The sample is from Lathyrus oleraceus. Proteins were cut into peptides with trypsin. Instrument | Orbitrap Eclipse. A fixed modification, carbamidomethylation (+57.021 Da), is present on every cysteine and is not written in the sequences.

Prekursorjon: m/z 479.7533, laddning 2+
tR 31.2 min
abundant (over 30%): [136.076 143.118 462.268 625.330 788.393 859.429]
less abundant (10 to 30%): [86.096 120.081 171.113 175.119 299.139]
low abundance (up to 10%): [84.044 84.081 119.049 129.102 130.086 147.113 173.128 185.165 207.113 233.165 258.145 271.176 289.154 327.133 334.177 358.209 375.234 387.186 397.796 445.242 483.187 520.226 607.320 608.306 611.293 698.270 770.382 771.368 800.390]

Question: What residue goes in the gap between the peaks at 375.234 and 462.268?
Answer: Delta = 87.034; match: serine (S) (residue mass 87.032).

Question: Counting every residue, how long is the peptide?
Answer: 8 residues long.

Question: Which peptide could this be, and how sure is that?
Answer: VAYYSSIR [confident]

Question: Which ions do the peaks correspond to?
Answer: y1 175.12; y3 375.23; y4 462.27; y5 625.33; y6 788.39; y7 859.43; b2 171.11; b3 334.18; y2-NH3 271.18; y3-NH3 358.21; y4-NH3 445.24; y5-H2O 607.32; y5-NH3 608.31; y6-H2O 770.38; y6-NH3 771.37; a2 143.12; YY-CO internal 299.14; YY internal 327.13; imm(L/I) 86.10; imm(Y) 136.08

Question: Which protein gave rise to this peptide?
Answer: Cytochrome P450 (KIW84_076379, A0A9D4VZ97, Pisum sativum), residues 155 to 162 (other genes whose proteins hold it: 2).

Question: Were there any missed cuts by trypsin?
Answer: No, none.

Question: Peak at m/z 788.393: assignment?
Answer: What appears at m/z 788.393 is y6, namely the last 6 residues (YYSSIR), charge 1+.

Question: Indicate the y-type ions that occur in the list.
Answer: y1, y3, y4, y5, y6 and y7.